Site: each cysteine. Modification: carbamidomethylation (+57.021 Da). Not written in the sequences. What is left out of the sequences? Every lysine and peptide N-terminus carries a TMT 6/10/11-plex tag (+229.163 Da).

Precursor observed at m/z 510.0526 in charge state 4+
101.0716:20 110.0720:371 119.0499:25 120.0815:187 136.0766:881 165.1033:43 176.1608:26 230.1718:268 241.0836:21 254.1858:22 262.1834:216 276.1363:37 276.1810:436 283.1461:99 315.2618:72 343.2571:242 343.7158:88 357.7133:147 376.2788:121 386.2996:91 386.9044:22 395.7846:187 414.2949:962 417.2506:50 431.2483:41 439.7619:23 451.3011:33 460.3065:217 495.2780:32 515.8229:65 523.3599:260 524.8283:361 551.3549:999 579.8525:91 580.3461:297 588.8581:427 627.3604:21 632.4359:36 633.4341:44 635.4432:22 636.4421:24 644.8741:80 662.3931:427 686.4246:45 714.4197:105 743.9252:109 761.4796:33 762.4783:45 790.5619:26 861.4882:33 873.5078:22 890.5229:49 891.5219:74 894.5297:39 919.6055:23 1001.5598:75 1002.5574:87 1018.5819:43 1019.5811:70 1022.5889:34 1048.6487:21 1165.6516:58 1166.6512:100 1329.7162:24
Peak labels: y(1) (376.2788), y(3) (790.5619), y(3)²⁺ (395.7846), y(4) (919.6055), y(4)²⁺ (460.3065), y(5) (1048.6487), y(5)²⁺ (524.8283), y(6)²⁺ (588.8581), y(7)²⁺ (662.3931), y(8)²⁺ (743.9252), b(1) (343.2571), b(2) (414.2949), b(3) (551.3549), b(3)²⁺ (276.1810), b(4) (714.4197), b(4)²⁺ (357.7133), b(5) (861.4882), b(5)²⁺ (431.2483), b(6)²⁺ (495.2780), y(4)-H2O²⁺ (451.3011), y(5)-H2O²⁺ (515.8229), y(6)-H2O²⁺ (579.8525), y(6)-NH3²⁺ (580.3461), a(1) (315.2618), a(2) (386.2996), a(3) (523.3599), a(4) (686.4246), internal-FQ (276.1363), Imm-Q (101.0716), Imm-H (110.0720), Imm-F (120.0815), Imm-Y (136.0766), tag ion (230.1718)
ID: LAHYFQEEGKK
Confidence in the match: firm, 99%
Modified residues: only the fixed ones
Share of listed intensity explained: 83%
Bonds covered: 9 of 10
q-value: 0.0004
Protein match: Signal recognition particle receptor FtsY (ftsY, B8FRM3)
Location: 129-139
Organism: Desulfitobacterium hafniense
Residues the ladder does not order: G9-K10

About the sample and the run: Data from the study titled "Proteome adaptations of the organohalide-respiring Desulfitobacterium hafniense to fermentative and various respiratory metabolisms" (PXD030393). The biological source of the sample is Desulfitobacterium hafniense DCB-2. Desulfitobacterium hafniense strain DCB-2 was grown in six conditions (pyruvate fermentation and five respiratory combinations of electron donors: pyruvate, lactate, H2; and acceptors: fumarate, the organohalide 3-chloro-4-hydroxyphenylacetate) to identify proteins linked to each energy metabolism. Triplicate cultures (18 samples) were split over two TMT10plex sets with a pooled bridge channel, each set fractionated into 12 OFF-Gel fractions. Protein digestion was performed with trypsin. Fragment spectra were generated by HCD and measured on Orbitrap Fusion Lumos.